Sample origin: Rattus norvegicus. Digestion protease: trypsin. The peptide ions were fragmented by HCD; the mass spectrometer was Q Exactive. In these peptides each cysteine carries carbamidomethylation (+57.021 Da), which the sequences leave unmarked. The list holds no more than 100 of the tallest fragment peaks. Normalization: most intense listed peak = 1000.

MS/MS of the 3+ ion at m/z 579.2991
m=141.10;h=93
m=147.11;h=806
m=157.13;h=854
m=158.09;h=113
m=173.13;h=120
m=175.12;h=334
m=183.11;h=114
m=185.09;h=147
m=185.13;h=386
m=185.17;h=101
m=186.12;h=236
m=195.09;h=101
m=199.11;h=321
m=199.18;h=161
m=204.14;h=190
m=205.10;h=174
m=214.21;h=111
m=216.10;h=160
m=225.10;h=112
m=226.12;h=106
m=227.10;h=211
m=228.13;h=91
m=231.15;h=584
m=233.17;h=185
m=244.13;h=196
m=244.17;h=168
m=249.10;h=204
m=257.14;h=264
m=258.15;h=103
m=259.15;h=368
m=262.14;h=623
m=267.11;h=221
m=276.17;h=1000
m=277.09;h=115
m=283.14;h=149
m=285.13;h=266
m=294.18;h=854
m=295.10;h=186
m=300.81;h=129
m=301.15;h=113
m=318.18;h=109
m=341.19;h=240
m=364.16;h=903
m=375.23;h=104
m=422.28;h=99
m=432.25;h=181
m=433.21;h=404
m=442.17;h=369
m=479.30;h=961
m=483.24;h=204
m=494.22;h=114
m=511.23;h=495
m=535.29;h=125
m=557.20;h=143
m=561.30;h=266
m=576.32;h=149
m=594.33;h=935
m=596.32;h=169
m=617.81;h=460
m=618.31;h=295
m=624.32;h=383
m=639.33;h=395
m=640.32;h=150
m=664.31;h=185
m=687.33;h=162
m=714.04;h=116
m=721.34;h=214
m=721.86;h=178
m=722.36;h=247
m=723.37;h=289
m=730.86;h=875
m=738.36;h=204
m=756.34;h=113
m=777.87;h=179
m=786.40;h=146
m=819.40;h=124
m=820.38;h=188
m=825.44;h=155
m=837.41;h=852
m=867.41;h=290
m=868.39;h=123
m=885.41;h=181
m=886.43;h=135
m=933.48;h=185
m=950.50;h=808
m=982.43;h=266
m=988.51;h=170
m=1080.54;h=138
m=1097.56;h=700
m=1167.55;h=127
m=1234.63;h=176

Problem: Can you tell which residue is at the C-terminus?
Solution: Lysine (K).

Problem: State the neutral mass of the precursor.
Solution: (m/z − 1.00728) × 3 = 1734.875 Da.

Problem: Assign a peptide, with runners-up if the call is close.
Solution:
1. FKPEHFLNEN[+0.9840]GKFK, secure

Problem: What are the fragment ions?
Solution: 147.11 -> y1+; 186.12 -> int GK; 199.11 -> int PE-CO; 227.10 -> int PE; 228.13 -> int LN; 249.10 -> int EH-H2O; 257.14 -> int HF-CO; 259.15 -> b2-NH3+; 267.11 -> int EH; 276.17 -> b2+; 285.13 -> int HF; 294.18 -> y2+; 301.15 -> int N[+0.9840]GK; 364.16 -> int PEH; 422.28 -> y3+; 479.30 -> y4+; 511.23 -> int PEHF; 594.33 -> y5+; 617.81 -> y10++; 624.32 -> int PEHFL; 639.33 -> b5+; 721.86 -> b12++; 722.36 -> b12++ 13C; 723.37 -> y6+; 730.86 -> y12++; 738.36 -> int PEHFLN; 786.40 -> b6+; 819.40 -> y7-H2O+; 820.38 -> y7-NH3+; 837.41 -> y7+; 933.48 -> y8-NH3+; 950.50 -> y8+; 1080.54 -> y9-NH3+; 1097.56 -> y9+; 1234.63 -> y10+

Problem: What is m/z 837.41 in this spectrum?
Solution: m/z 837.41 is assigned as y7+, that is, the last 7 residues (NENGKFK), charge 1+.

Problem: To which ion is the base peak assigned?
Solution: Ion b2+ is the peak at m/z 276.17: the first 2 residues (FK), charge 1+.